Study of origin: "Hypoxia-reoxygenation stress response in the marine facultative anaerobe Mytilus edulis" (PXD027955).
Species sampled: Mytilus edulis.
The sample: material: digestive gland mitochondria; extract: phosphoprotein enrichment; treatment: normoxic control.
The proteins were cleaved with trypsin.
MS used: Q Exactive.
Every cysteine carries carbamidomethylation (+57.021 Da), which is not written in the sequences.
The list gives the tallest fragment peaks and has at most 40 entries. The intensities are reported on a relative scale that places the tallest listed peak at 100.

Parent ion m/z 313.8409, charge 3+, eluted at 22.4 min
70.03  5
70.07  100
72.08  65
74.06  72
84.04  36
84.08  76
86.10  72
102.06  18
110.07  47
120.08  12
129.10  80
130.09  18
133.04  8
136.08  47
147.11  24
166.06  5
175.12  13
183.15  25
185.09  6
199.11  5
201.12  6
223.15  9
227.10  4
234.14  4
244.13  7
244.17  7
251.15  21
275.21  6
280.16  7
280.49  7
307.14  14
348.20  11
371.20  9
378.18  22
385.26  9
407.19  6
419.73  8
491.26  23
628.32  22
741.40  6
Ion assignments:
mz,ion
70.07,Imm-P
74.06,y1^2+
84.08,Imm-K-NH3
86.10,Imm-L/I
110.07,Imm-H
129.10,y1-H2O
130.09,y1-NH3
133.04,Imm-C(cam)
147.11,y1
199.11,b2
223.15,internal-LH-CO
251.15,internal-LH
280.16,y7^3+
307.14,y2
348.20,internal-PLH
371.20,y6^2+
378.18,y3
419.73,y7^2+
491.26,y4
628.32,y5
741.40,y6
Best candidate: TPLHIACK (99%)
Error: +0.1 ppm; Backbone bonds with an ion: 7 of 7; Neutral mass: 938.501 Da; Residues whose order the peaks leave open: none